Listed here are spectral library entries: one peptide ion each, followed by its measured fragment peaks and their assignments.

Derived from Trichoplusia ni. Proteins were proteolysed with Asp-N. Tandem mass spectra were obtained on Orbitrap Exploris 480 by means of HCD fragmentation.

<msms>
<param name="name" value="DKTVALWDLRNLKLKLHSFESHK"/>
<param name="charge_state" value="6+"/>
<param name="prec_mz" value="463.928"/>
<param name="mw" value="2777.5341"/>
<productMz>129.10 130.09 132.08 141.10 147.11 157.13 159.09 169.22 170.06 208.63 226.12 236.86 244.13 272.18 308.86 337.34 345.18 426.23 443.38 444.25 492.03 515.29 530.04 534.30 534.55 538.55 538.80 539.06 567.32 584.83 613.34 617.37 620.36 650.03 655.71 663.69 709.93 713.06 717.73 734.35 841.98 871.41 926.52 1847.71 1992.91</productMz>
<relInt>100 25 26 21 32 35 91 13 30 44 18 13 38 19 15 16 30 26 13 31 27 53 31 53 50 25 32 30 14 22 34 21 18 28 42 14 22 20 56 38 18 21 25 14 17</relInt>
<annotation>"y1-H2O" "y1-NH3" "" "" "y1" "" "W immonium" "" "" "" "b2-H2O" "" "b2" "" "" "" "b3" "b4-H2O" "" "b4" "" "b5" "" "" "" "" "" "" "" "" "y10(2+)" "y15(3+)" "" "" "y16(3+)" "" "" "" "y17(3+)" "y6" "" "y7" "" "" ""</annotation>
</msms>
Certainty: 99%

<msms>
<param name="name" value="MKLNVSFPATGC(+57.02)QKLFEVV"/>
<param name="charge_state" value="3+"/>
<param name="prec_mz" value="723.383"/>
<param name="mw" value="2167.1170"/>
<productMz>120.08 129.10 133.04 136.08 141.10 169.10 187.11 201.12 214.12 217.15 228.13 229.12 233.17 260.14 261.16 270.15 270.18 277.12 289.10 327.20 328.19 373.23 390.20 455.30 459.21 483.29 518.30 566.77 586.34 615.26 632.29 655.36 673.37 688.34 717.40 721.37 743.35 781.90 785.41 792.45 802.43 820.44 824.44 829.93 838.43 856.44 863.41 898.48 911.97 912.48 954.49 962.48 964.46 976.50 988.53 1003.50 1089.58 1090.55 1132.55 1231.62 1366.65 1367.66 1434.70 1451.72</productMz>
<relInt>100 97 9 9 12 17 8 11 11 69 16 10 9 27 9 8 8 24 8 11 8 17 10 9 9 9 12 8 28 9 9 8 23 8 9 11 19 9 12 15 14 88 12 9 28 9 19 8 10 13 9 15 17 11 20 13 10 9 43 15 8 12 12 10</relInt>
<annotation>"F immonium" "" "C(cam) immonium" "" "int. PA-CO" "int. PA" "int. VS" "int. EV-CO" "int. NV" "y2" "int. LN" "int. EV" "int. LF-CO" "b2" "int. LF" "int. PAT" "" "int. FE" "int. C(+57.02)Q" "int. LNV" "y3-H2O" "b3" "int. LFE" "int. KLNV" "" "" "int. KLFE" "" "b5" "int. PATGC(+57.02)Q" "" "b6-H2O" "b6" "" "" "" "" "b14(2+)" "" "a7" "b7-H2O" "b7" "" "" "b15(2+)" "" "" "" "b16(2+)" "b16(2+) isotope" "" "" "" "b17(2+)" "b9" "" "b10" "" "" "" "" "" "b13" ""</annotation>
</msms>
Certainty: 99%